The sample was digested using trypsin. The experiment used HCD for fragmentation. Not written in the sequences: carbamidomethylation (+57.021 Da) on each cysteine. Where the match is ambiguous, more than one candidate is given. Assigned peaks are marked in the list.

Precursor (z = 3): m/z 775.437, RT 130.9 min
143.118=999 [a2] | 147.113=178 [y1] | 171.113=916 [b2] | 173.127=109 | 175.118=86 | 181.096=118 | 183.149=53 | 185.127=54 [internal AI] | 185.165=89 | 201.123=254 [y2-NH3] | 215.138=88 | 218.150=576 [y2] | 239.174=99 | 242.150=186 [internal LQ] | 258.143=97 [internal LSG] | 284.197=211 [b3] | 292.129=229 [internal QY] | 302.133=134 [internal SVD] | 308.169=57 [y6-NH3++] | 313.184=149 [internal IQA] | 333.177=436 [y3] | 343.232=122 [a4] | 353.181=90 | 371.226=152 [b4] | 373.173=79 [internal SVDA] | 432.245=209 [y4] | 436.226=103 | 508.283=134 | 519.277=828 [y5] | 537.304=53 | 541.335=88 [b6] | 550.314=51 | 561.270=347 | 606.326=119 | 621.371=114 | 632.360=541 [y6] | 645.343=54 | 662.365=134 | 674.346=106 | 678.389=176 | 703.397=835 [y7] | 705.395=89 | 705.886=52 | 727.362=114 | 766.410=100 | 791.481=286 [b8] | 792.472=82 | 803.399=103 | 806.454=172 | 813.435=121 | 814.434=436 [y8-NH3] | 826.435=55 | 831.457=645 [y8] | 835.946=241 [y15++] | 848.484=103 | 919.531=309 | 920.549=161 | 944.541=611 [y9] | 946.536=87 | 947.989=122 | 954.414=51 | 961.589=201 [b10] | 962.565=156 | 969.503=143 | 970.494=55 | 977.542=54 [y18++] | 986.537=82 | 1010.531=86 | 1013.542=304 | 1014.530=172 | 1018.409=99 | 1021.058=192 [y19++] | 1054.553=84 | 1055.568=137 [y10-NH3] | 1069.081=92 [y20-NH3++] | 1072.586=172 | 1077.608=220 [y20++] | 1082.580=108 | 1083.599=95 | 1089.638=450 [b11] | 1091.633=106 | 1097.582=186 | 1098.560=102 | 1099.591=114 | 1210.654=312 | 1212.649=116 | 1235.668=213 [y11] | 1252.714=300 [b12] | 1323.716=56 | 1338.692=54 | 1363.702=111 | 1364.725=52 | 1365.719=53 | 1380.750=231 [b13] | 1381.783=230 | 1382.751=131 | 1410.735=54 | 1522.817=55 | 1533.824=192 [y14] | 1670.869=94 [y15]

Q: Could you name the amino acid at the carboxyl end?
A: K, lysine.

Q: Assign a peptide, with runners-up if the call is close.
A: AVLSGLIHGLQYQIQAISVDAK (firm)

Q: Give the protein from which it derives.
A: PA14 domain-containing protein (Bd3184, Q6MIH4, Bdellovibrio bacteriovorus), residues 358 to 379.

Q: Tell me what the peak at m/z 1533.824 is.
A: It is y14 at m/z 1533.824: the last 14 residues (GLQYQIQAISVDAK), charge 1+.

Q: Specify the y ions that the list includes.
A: y1, y2, y3, y4, y5, y6, y7, y8, y9, y11, y14, y15, y18, y19 and y20.

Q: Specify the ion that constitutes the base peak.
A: The ion a2 accounts for m/z 143.118: the first 2 residues (AV), charge 1+, minus CO.